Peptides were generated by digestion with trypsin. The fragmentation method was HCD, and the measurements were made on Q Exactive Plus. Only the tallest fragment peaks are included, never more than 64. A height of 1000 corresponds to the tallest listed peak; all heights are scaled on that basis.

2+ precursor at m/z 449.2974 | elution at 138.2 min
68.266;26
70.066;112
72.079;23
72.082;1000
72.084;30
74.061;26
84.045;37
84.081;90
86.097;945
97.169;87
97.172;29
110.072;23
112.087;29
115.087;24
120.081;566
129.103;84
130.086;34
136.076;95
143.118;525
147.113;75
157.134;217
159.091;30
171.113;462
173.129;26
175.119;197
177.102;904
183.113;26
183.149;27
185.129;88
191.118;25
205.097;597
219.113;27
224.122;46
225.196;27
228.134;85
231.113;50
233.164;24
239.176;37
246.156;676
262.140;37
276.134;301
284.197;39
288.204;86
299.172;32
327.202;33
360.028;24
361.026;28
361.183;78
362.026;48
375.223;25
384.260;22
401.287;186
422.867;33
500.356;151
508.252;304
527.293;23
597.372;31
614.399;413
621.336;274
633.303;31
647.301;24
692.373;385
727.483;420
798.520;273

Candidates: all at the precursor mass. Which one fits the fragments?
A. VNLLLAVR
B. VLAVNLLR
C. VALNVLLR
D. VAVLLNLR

Answer: C, VALNVLLR.

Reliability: near certain, 99%
Peak identities:
mz,ion
72.082,imm V
86.097,imm L/I
143.118,a2
171.113,b2
727.483,y6
614.399,y5
798.520,y7
157.134,AL-CO internal
175.119,y1
401.287,y3
500.356,y4
185.129,AL internal
288.204,y2
228.134,LN internal
284.197,b3
327.202,LNV internal
299.172,ALN internal
597.372,y5-NH3
112.087,imm R-NH3
384.260,y3-NH3
Likely co-fragmented peptide: GFALFDAR/2 at m/z 448.74, with b2 205.097, y2 246.156, b3 276.134, y3 361.183, y4 508.252, y5 621.336, y6 692.373